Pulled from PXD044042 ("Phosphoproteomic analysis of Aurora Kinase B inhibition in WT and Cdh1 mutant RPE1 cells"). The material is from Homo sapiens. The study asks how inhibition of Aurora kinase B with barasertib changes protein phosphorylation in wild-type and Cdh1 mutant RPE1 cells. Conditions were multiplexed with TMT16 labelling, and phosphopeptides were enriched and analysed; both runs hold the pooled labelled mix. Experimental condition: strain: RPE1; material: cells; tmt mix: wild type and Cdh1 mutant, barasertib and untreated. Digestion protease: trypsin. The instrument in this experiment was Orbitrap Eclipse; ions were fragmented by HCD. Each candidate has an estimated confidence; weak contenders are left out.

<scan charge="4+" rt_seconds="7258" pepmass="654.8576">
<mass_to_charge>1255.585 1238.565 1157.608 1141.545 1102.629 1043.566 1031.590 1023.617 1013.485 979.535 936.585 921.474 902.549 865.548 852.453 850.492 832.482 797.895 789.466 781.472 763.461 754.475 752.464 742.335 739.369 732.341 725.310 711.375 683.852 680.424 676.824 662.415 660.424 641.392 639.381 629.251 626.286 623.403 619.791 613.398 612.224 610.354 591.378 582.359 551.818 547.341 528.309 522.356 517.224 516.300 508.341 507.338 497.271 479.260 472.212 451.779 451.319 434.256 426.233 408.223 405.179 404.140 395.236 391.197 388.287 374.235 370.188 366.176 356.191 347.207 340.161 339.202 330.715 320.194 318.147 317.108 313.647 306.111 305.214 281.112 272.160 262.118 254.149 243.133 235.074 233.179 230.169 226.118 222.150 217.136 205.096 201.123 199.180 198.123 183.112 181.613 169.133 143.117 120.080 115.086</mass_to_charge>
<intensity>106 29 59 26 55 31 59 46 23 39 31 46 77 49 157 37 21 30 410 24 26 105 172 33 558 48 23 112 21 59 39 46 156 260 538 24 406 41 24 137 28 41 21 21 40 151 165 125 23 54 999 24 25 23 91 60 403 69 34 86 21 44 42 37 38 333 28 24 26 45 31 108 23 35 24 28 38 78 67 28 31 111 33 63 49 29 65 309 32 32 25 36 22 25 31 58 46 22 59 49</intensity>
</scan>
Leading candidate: (tmtpro)-S(ph)PGLLSSDNPQLSALLMGK(tmtpro)
P(correct): 99%
Competing matches: nothing close
Mass error: +4.7 ppm | Matched intensity: 59% | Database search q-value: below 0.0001 | From protein: Lysine-specific demethylase 6A (KDM6A, O15550) | Protein's organism: Homo sapiens | Neutral mass: 2615.401 Da | Residues whose order the peaks leave open: P2-G3, S6-D8, P10-L12
Interpreted peaks: 451.32 y1 | 508.34 y2 | 639.38 y3 | 320.19 y3²⁺ | 752.46 y4 | 865.55 y5 | 936.59 y6 | 1023.62 y7 | 472.21 b1 | 626.29 b3 | 739.37 b4 | 852.45 b5 | 1141.55 b8 | 1255.59 b9 | 528.31 b3-H3PO4 | 641.39 b4-H3PO4 | 754.48 b5-H3PO4 | 921.47 b6-H2O | 1043.57 b8-H3PO4 | 1157.61 b9-H3PO4 | 1238.57 b9-NH3 | 711.38 a4 | 183.11 int LS-H2O | 198.12 int PQ-CO | 201.12 int LS | 226.12 int PQ | 254.15 int LSA-H2O | 272.16 int LSA | 317.11 int SDN | 339.20 int PQL | 340.16 int NPQ | 404.14 int SSDN | 426.23 int PQLS | 497.27 int PQLSA | 610.35 int PQLSAL | 305.21 intact tag
Likely also present: (tmtpro)-ELLELEALSM(ox)AVESTGTAK(tmtpro) [z=4] - 522.36 y2 | 547.34 b2 | 623.40 y3 | 660.42 b3 | 680.42 y4 | 781.47 y5 | 789.47 b4 | 902.55 b5 | 1031.59 b6 | 1102.63 b7